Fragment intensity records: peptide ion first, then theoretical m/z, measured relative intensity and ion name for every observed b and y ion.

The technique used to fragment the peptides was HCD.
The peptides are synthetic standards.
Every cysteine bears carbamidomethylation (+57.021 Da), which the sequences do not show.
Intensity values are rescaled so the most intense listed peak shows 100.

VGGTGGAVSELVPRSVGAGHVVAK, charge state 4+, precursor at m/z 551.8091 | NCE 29
803.46; 100% y16(2+)
589.34; 53% y12(2+)
695.42; 40% y14(2+)
638.88; 27% y13(2+)
759.94; 26% y15(2+)
852.99; 25% y17(2+)
157.10; 13% b2
945.53; 12% y20(2+)
917.02; 9% y19(2+)
535.97; 8% y16(3+)
214.12; 7% b3
500.25; 7% b7
888.51; 7% y18(2+)
315.17; 5% b4
738.43; 5% y8
317.22; 5% y3
569.00; 4% y17(3+)
218.15; 3% y2
630.69; 3% y20(3+)
599.31; 2% b8
372.19; 2% b5
664.37; 2% y21(3+)
416.29; 2% y4
815.39; 2% b10
702.39; 2% y23(3+)
369.72; 2% y8(2+)
147.11; 2% y1
928.47; 2% b11
610.37; 2% y6
683.38; 2% y22(3+)
1177.68; 2% y12
506.96; 1% y15(3+)
553.35; 1% y5
393.23; 1% y12(3+)
463.95; 1% y14(3+)
426.25; 1% y13(3+)
277.18; 1% y5(2+)
762.41; 1% b17(2+)
159.11; 1% y3(2+)
611.68; 1% y19(3+)
305.69; 1% y6(2+)
540.82; 1% y11(2+)
684.37; 1% b15(2+)

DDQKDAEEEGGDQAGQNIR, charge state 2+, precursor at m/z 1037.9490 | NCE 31
1015.49; 100% y10
922.92; 90% y17(2+)
786.42; 75% y7
858.89; 67% y16(2+)
602.24; 59% b5
1273.58; 58% y12
1144.53; 57% y11
587.33; 48% y5
1473.66; 35% y14
1402.62; 35% y13
1588.68; 34% y15
980.44; 34% y18(2+)
658.36; 33% y6
175.12; 33% y1
673.28; 29% b6
802.32; 29% b7
359.12; 27% b3
958.47; 24% y9
402.25; 22% y3
1060.41; 20% b9
931.36; 18% b8
1289.48; 17% b12
231.06; 16% b2
487.21; 13% b4
288.20; 12% y2
901.45; 12% y8
530.30; 7% y4
1117.43; 7% b10
1174.45; 3% b11

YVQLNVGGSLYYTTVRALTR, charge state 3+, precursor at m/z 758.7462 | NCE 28
779.42; 100% y14(2+)
885.98; 69% y16(2+)
942.52; 48% y17(2+)
1006.55; 40% y18(2+)
828.96; 35% y15(2+)
391.20; 28% b3
750.91; 14% y13(2+)
263.14; 13% b2
717.39; 5% b6
618.32; 4% b5
504.28; 4% b4
722.40; 4% y12(2+)
622.34; 3% y10(2+)
175.12; 3% y1
678.89; 2% y11(2+)
1056.08; 1% y19(2+)
540.81; 1% y9(2+)

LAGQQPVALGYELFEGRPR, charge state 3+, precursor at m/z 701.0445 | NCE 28
802.43; 100% y14(2+)
866.46; 24% y15(2+)
959.00; 21% y17(2+)
185.13; 11% b2
498.27; 7% b5
370.21; 7% b4
994.52; 6% y18(2+)
704.37; 6% y12(2+)
612.31; 4% y10(2+)
272.17; 4% y2
930.49; 3% y16(2+)
753.91; 3% y13(2+)
668.85; 3% y11(2+)
242.15; 2% b3
485.29; 1% y4
175.12; 1% y1
243.15; 1% y4(2+)
874.49; 1% y7
437.75; 1% y7(2+)
761.41; 1% y6
614.34; 1% y5
583.80; 1% y9(2+)
694.39; 1% b7
502.27; 1% y8(2+)
595.32; 1% b6

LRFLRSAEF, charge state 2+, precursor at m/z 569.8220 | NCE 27
487.28; 100% b8(2+)
869.45; 61% y7
166.09; 41% y1
270.19; 18% b2
343.73; 15% b5(2+)
722.38; 14% y6
387.24; 13% b6(2+)
609.30; 9% y5
295.13; 7% y2
530.34; 7% b4
422.76; 6% b7(2+)
417.26; 3% b3
453.20; 3% y4
366.17; 2% y3

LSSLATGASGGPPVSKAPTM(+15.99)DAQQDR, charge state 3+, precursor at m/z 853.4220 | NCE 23
993.47; 100% y20(2+)
1043.99; 97% y21(2+)
929.44; 82% y18(2+)
1079.51; 65% y22(2+)
885.93; 63% y17(2+)
828.90; 57% y15(2+)
964.96; 30% y19(2+)
857.41; 29% y16(2+)
1077.46; 22% y9
472.28; 17% b5
539.24; 16% y9(2+)
1179.57; 11% y24(2+)
741.40; 9% b17(2+)
201.12; 9% b2
401.24; 8% b4
288.16; 7% b3
682.32; 7% y12(2+)
701.38; 7% b8
1136.06; 7% y23(2+)
902.46; 7% b11
617.30; 6% y5
573.32; 6% b6
780.38; 6% y14(2+)
1148.50; 5% y10
788.41; 5% b9
638.80; 5% y11(2+)
574.75; 5% y10(2+)
1195.63; 4% b14
630.35; 4% b7
175.12; 3% y1

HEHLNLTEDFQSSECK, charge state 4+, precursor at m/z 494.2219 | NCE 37
147.11; 100% y1
316.15; 72% b5(2+)
307.14; 63% y2
610.25; 53% y5
631.29; 39% b5
545.25; 29% b9(2+)
372.69; 27% b6(2+)
523.22; 25% y4
423.22; 23% b7(2+)
267.11; 22% b2
744.38; 19% b6
1089.50; 13% b9
173.09; 10% b4(3+)
487.74; 10% b8(2+)
404.17; 9% b3
738.31; 8% y6
436.19; 6% y3
729.31; 6% y12(2+)

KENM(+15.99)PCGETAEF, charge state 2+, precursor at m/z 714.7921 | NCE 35
166.09; 100% y1
519.22; 34% b4
962.37; 21% b8
776.31; 18% b6
1134.46; 18% b10
532.21; 15% b9(2+)
1063.42; 15% b9
295.13; 13% y2
833.33; 9% b7
481.69; 6% b8(2+)
567.73; 6% b10(2+)
372.19; 6% b3
910.36; 6% y8
1263.50; 5% b11
258.14; 3% b2
417.17; 3% b7(2+)
366.17; 2% y3
467.21; 2% y4
632.25; 1% b11(2+)

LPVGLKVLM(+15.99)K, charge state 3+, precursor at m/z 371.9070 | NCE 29
804.50; 100% y7
500.81; 94% y9(2+)
452.29; 69% y8(2+)
402.75; 64% y7(2+)
407.23; 57% y3
506.30; 41% y4
294.15; 40% y2
634.40; 38% y5
147.11; 38% y1
367.23; 31% b4
903.57; 27% y8
211.14; 18% b2
707.48; 11% b7
317.70; 9% y5(2+)
747.48; 9% y6
253.65; 9% y4(2+)
374.24; 7% y6(2+)
354.24; 3% b7(2+)

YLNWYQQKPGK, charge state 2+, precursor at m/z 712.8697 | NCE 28
301.19; 100% y3
574.80; 86% y9(2+)
848.46; 69% y7
391.20; 55% b3
277.15; 46% b2
1148.58; 46% y9
1034.54; 36% y8
685.40; 32% y6
429.28; 24% y4
631.34; 23% y10(2+)
557.34; 16% y5
577.28; 16% b4
517.77; 12% y8(2+)
204.13; 9% y2
996.46; 8% b7
1124.55; 7% b8
740.34; 7% b5
147.11; 7% y1
868.40; 6% b6
1261.67; 2% y10
1221.61; 1% b9
1278.63; 1% b10
424.73; 1% y7(2+)

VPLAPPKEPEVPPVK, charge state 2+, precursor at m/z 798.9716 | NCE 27
608.85; 100% y11(2+)
1216.69; 62% y11
440.29; 51% y4
381.25; 43% b4
749.44; 34% y14(2+)
1157.66; 24% b11
644.37; 15% y12(2+)
1119.64; 13% y10
765.45; 10% y7
310.21; 9% b3
1058.59; 9% b10
539.36; 7% y5
832.49; 4% b8
478.30; 4% b5
676.38; 3% b13(2+)
147.11; 2% y1